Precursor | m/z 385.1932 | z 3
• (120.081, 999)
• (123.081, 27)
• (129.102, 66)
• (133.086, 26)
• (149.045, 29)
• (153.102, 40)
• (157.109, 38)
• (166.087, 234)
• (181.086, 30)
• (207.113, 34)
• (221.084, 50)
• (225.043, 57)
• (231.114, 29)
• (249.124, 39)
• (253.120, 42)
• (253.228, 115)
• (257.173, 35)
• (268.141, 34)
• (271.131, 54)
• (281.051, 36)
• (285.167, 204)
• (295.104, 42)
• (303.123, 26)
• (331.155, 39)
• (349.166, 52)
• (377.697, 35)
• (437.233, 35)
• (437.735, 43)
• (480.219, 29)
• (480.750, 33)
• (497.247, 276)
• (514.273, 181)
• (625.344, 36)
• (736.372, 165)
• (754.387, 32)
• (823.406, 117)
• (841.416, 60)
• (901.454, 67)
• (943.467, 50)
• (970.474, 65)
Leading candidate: RQPDKEFSF (99%)
Formula: C52H76N14O16; Precursor mass error: +1.2 ppm; Share of listed intensity explained: 64%; Cleavages seen: 6 of 8; Species: Homo sapiens; Observed mass: 1152.558 Da
Peaks accounted for:
• (120.081, 999) "imm. F"
• (123.081, 27) "n/a"
• (129.102, 66) "n/a"
• (133.086, 26) "n/a"
• (149.045, 29) "n/a"
• (153.102, 40) "n/a"
• (157.109, 38) "n/a"
• (166.087, 234) "y1"
• (181.086, 30) "n/a"
• (207.113, 34) "n/a"
• (221.084, 50) "n/a"
• (225.043, 57) "n/a"
• (231.114, 29) "n/a"
• (249.124, 39) "b4 2+"
• (253.120, 42) "y2"
• (253.228, 115) "n/a"
• (257.173, 35) "a2"
• (268.141, 34) "b2-NH3"
• (271.131, 54) "n/a"
• (281.051, 36) "n/a"
• (285.167, 204) "b2"
• (295.104, 42) "n/a"
• (303.123, 26) "n/a"
• (331.155, 39) "n/a"
• (349.166, 52) "n/a"
• (377.697, 35) "b6 2+"
• (437.233, 35) "n/a"
• (437.735, 43) "n/a"
• (480.219, 29) "b4-NH3"
• (480.750, 33) "n/a"
• (497.247, 276) "b4"
• (514.273, 181) "n/a"
• (625.344, 36) "b5"
• (736.372, 165) "b6-H2O"
• (754.387, 32) "b6"
• (823.406, 117) "n/a"
• (841.416, 60) "n/a"
• (901.454, 67) "b7"
• (943.467, 50) "n/a"
• (970.474, 65) "b8-H2O"

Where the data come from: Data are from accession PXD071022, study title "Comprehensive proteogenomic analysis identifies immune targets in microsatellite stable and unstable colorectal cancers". The specimen is from Homo sapiens. Sample details: material: primary tumor tissue (colon); clinical group: mucinous adenocarcinoma; extract: HLA class I peptides (W6/32 immunoprecipitation). No protease step here; the peptides were measured undigested. Acquisition instrument: Orbitrap Ascend.